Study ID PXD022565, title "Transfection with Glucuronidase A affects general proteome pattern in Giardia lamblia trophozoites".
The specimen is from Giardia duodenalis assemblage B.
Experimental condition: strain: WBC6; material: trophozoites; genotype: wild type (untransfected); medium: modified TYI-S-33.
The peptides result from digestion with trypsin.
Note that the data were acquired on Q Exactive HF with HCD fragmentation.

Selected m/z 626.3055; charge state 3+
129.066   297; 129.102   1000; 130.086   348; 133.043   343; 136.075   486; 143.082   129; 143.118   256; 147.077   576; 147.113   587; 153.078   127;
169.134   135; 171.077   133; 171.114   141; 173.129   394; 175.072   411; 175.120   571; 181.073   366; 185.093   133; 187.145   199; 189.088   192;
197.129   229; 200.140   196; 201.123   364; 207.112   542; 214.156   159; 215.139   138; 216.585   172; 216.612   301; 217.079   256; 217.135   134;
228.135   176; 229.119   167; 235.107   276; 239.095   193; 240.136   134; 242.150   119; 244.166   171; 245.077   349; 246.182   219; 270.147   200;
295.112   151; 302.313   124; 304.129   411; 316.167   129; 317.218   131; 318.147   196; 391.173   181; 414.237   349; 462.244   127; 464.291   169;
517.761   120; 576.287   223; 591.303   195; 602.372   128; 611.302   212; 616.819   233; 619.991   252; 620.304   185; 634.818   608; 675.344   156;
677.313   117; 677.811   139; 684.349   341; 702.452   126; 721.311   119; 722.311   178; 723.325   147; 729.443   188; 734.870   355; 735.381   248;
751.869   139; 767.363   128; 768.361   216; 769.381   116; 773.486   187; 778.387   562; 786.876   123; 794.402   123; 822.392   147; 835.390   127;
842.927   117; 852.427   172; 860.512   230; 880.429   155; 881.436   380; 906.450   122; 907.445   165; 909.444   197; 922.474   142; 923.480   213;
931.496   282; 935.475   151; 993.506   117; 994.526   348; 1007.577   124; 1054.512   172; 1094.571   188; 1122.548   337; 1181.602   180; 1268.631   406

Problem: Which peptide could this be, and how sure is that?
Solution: SSFSTVSSYSDHKFAVK
Est. probability: 0.99

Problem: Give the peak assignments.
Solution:
| m/z | ion |
|---|---|
| 129.102 | y1-H2O |
| 634.818 | y11²⁺ |
| 147.113 | y1 |
| 147.077 | a2 |
| 778.387 | y14²⁺ |
| 136.075 | imm Y |
| 175.072 | b2 |
| 304.129 | b3-H2O |
| 1268.631 | y11 |
| 734.870 | y13²⁺ |
| 130.086 | y1-NH3 |
| 684.349 | y12²⁺ |
| 931.496 | y8 |
| 246.182 | y2 |
| 591.303 | y10²⁺ |
| 1094.571 | y9 |
| 729.443 | y6 |
| 620.304 | precursor-H2O³⁺ |
| 1181.602 | y10 |
| 464.291 | y4 |
| 675.344 | y12-H2O²⁺ |
| 317.218 | y3 |
| 842.927 | y15-H2O²⁺ |
| 769.381 | y14-H2O²⁺ |

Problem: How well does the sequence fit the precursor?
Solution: The mass error is -3.0 ppm, as the calculated m/z is 626.3074.

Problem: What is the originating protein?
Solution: Gamma giardin (QR46_3560, A0A132NQX6), residues 3 to 19.

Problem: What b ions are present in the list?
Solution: b2.